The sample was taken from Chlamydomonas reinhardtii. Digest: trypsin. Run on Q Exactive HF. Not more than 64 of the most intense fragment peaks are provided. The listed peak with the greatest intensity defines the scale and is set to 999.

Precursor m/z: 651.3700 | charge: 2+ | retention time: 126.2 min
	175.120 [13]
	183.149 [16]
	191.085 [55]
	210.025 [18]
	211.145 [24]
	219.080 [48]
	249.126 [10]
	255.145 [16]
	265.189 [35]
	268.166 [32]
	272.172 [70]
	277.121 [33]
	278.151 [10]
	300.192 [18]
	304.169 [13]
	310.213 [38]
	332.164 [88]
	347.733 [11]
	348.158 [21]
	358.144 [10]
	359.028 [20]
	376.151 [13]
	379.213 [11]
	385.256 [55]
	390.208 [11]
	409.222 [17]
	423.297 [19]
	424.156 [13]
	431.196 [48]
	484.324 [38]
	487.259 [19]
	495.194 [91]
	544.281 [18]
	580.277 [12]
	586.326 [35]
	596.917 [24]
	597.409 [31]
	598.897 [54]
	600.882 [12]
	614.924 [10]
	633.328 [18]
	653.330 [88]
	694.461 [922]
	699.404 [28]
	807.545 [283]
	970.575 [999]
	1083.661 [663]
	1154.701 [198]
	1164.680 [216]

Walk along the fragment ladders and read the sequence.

The precursor is at m/z 651.3700, its charge is 2+, and its neutral mass is 1300.725 Da.

The y series is read from the C-terminus and starts from water plus a proton (19.018):
y1 175.120: +156.102 = R
y2 272.172: +97.052 = P
y3 385.256: +113.084 = L/I
y4 484.324: +99.068 = V
y5 597.409: +113.085 = L/I
y6 694.461: +97.052 = P
y7 807.545: +113.084 = L/I
y8 970.575: +163.030 = M(+31.99)
y9 1083.661: +113.086 = L/I
y10 1154.701: +71.040 = A
Step from the final y ion to the whole peptide (MH+): 147.03 = M(+15.99)

b ions read from the N-terminal end; the starting point is a proton (1.007):
b2 219.080: +218.073 = a gap that may be A + M(+15.99), or M + S (this step gives no order)
b3 332.164: +113.084 = L/I
b4 495.194: +163.030 = M(+31.99)

Peptide: M[Oxidation]AIM[Dioxidation]LPLVIPR | calculated mass: 1300.725 Da. The steps do not tell L from I, so the letters chosen there are not shown by the ladders.

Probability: 0.90
Assignments: y1 (175.120), LP-28 internal (183.149), a2 (191.085), LP internal (211.145), b2 (219.080), IM[Dioxidation]-28 internal (249.126), y2-17 (255.145), b3-64 (268.166), y2 (272.172), IM[Dioxidation] internal (277.121), a3 (304.169), PLV internal (310.213), b3 (332.164), y6^2+ (347.733), AIM[Dioxidation] internal (348.158), y3 (385.256), IM[Dioxidation]L internal (390.208), LPLV internal (423.297), b4-64 (431.196), y4 (484.324), IM[Dioxidation]LP internal (487.259), b4 (495.194), b5-64 (544.281), y5 (597.409), y6 (694.461), y7 (807.545), y8 (970.575), y9 (1083.661), y10 (1154.701)